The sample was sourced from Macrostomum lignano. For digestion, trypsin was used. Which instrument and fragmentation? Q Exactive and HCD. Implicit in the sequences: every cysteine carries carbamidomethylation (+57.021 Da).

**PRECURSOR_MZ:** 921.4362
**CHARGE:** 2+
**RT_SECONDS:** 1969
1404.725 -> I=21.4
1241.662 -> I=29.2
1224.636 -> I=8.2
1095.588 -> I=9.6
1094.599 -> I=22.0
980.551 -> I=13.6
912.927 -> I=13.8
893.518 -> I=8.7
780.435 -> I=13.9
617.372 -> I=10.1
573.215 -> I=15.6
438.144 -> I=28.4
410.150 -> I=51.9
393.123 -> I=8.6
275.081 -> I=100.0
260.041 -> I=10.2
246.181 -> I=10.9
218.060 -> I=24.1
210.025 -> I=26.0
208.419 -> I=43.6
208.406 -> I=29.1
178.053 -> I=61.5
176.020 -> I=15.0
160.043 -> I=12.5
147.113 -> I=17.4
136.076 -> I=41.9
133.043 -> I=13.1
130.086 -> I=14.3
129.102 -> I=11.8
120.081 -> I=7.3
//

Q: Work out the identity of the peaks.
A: 120.081 is imm. F | 129.102 is y(1)-H2O | 130.086 is y(1)-NH3 | 133.043 is a(1) | 136.076 is imm. Y | 147.113 is y(1) | 218.060 is b(2) | 246.181 is y(2) | 275.081 is b(3) | 410.150 is a(4) | 438.144 is b(4) | 617.372 is y(5) | 780.435 is y(6) | 893.518 is y(7) | 912.927 is prec-NH3++ | 980.551 is y(8) | 1094.599 is y(9) | 1224.636 is y(10)-NH3 | 1241.662 is y(10) | 1404.725 is y(11)

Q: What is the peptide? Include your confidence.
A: CGGYYFNSIYRTNVK, 0.99

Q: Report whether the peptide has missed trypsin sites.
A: The peptide has 1, after R11.

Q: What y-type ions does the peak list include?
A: y1, y2, y5, y6, y7, y8, y9, y10 and y11.

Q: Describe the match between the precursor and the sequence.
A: Calc. m/z 921.4356, error +0.6 ppm.

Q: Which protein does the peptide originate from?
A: WSC domain-containing protein (BOX15_Mlig000239g1, A0A267DCR3), residues 391 to 405; it is shared, with other genes numbering 2.